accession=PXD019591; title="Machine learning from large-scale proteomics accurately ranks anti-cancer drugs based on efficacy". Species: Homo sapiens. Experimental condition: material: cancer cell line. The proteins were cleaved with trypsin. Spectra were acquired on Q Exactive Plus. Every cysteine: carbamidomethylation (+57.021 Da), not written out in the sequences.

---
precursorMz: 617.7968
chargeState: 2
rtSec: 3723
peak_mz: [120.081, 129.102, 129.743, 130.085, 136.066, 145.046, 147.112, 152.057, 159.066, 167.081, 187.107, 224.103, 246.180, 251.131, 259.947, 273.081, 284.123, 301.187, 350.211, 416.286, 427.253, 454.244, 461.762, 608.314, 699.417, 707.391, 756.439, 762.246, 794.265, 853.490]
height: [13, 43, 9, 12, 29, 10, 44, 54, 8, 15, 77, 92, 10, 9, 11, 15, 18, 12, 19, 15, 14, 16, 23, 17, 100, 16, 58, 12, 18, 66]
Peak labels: 129.102 y1-H2O; 130.085 y1-NH3; 147.112 y1; 187.107 a2; 246.180 y2; 284.123 b3-H3PO4; 350.211 y6++; 416.286 y4; 427.253 y8++; 454.244 internal PWGL; 461.762 y9-H3PO4++; 608.314 internal PGPWGL; 699.417 y6; 756.439 y7; 853.490 y8
Rank 1: DVS(+79.97)PGPWGLVK
Posterior probability: 0.99
Alternatives: none
Modifications: phosphorylation on S3
Formula: C54H84N13O18P
Monoisotopic mass: 1233.5795 Da
Error: -0.4 ppm
Share of listed intensity explained: 62%
Backbone bonds with an ion: 6 of 10
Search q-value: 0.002
Neutral mass: 1233.579 Da
Order not fixed by the main ion series: D1-S3, P6-W7, G8-L9